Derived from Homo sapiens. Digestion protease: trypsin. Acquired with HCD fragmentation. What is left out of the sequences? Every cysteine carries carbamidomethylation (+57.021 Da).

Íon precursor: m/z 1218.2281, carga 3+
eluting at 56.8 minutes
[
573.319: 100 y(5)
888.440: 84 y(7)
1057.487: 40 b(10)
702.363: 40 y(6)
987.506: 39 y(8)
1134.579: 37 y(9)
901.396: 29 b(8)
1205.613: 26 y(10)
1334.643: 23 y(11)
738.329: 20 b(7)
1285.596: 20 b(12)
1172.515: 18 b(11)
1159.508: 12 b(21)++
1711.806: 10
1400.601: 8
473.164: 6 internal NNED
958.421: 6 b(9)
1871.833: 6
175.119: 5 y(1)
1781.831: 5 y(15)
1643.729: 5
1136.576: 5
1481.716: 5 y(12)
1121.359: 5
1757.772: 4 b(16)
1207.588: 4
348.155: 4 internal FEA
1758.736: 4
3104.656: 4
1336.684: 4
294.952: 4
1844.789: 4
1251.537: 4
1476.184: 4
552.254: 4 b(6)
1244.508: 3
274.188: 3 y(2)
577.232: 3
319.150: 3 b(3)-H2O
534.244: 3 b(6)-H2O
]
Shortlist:
- HAQGGTWYGVDINNEDIADNFEAFVWEPAMVR isolated at M+1: 70%
- HAQGGTWYGVDINN(+0.98)EDIADNFEAFVWEPAMVR: 10%
- HAQGGTWYGVDIN(+0.98)NEDIADNFEAFVWEPAMVR: 5%
Protein: T-complex protein 1 subunit eta (CCT7, Q99832)
Protein's organism: Homo sapiens
Precursor neutral mass: 3651.662 Da (M+1 peak)